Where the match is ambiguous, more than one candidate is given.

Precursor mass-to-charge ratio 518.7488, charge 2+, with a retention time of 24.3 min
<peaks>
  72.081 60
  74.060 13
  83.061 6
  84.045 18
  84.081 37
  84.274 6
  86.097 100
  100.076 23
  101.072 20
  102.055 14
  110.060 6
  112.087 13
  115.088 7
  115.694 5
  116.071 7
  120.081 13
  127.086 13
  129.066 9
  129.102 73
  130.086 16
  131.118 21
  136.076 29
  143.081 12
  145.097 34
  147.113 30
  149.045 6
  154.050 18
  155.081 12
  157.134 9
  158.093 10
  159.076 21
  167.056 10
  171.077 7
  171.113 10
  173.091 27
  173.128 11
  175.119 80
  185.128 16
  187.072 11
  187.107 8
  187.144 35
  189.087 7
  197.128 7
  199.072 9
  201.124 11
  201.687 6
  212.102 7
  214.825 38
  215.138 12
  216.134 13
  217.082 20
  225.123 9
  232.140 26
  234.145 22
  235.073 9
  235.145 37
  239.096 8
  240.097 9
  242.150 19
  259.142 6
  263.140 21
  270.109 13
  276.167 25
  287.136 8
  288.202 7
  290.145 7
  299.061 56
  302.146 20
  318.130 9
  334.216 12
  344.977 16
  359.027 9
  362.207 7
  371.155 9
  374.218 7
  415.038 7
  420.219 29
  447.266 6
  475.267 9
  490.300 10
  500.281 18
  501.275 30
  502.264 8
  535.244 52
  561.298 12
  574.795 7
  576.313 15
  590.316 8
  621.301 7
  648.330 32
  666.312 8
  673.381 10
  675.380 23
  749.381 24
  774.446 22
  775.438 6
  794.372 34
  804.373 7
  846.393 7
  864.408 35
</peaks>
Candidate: ATDTLDSTGR
Confidence: firm
Modified residues: none
Monoisotopic mass: 1035.4833 Da
Error: -0.2 ppm
Matched intensity: 29%
Cleavages seen: 7 of 9
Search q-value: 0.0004
Protein: Pseudouridylate synthase TRUB1 (TRUB1, Q8WWH5)
Precursor neutral mass: 1035.483 Da
Residues the ladder does not order: A1-T2, S7-T8
What each peak is: 74.060 = T immonium, 86.097 = L/I immonium, 112.087 = R-NH3 immonium, 145.097 = a(2), 155.081 = b(2)-H2O, 158.093 = y(1)-NH3, 173.091 = b(2), 175.119 = y(1), 232.140 = y(2), 270.109 = b(3)-H2O, 318.130 = int TDT, 371.155 = b(4)-H2O, 420.219 = y(4), 535.244 = y(5), 648.330 = y(6), 749.381 = y(7), 846.393 = y(8)-H2O, 864.408 = y(8)

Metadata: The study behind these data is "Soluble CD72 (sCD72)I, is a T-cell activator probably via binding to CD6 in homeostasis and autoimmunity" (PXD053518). Sample species: Homo sapiens. Sample details: material: activated CD4+ T cells; clinical group: healthy; extract: anti-V5 immunoprecipitation, in-gel tryptic digest. Cleavage enzyme: trypsin. The measurements used Q Exactive HF as the mass spectrometer and HCD for fragmentation.